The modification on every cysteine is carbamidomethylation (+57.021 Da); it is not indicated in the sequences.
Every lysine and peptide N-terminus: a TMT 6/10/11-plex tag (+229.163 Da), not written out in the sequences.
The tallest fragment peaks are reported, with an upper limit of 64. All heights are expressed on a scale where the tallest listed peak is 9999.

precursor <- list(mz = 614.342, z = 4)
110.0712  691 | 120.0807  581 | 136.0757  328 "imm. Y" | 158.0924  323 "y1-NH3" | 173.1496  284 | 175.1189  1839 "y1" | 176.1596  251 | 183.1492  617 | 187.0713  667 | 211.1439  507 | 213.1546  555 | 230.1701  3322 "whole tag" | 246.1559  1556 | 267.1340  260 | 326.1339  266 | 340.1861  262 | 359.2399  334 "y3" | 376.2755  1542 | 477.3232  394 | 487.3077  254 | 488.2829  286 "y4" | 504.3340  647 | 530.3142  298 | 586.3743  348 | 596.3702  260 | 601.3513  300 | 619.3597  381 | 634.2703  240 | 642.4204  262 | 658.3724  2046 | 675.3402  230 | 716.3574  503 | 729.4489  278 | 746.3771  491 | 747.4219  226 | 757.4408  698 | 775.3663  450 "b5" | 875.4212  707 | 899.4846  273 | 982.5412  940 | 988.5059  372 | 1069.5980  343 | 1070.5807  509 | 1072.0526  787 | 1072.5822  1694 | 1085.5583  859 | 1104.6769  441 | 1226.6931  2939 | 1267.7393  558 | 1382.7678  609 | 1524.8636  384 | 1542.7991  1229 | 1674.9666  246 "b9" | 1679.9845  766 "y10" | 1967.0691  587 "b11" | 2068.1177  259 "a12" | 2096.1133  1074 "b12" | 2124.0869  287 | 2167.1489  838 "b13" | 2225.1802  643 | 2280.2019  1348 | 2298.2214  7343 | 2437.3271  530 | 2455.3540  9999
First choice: ATEEDKAKNYEEALR [90%]
PTMs: only the fixed ones | Calculated monoisotopic mass: 2453.3371 Da | Intensity explained: 18% | Backbone bonds with an ion: 6 of 14 | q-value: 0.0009 | Neutral mass: 2453.339 Da

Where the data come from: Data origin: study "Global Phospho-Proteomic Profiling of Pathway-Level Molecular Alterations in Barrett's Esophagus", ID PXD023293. The sample was obtained from Homo sapiens. Pilot study mapping proteome and phosphoproteome changes in Barrett's esophagus lesions versus paired adjacent normal squamous tissue and biopsies from non-Barrett's patients. Two cohorts of ten biopsies each (discovery, deeply fractionated; validation, shallow) were TMT-multiplexed, with phosphopeptide enrichment. Conditions of this sample: material: esophageal biopsy; multiplexed: Barrett's esophagus, paired adjacent normal and non-Barrett's control biopsies. Proteins were proteolysed with trypsin. Which instrument? Q Exactive HF-X. Charge deconvolution was applied to those fragments whose charge was readable.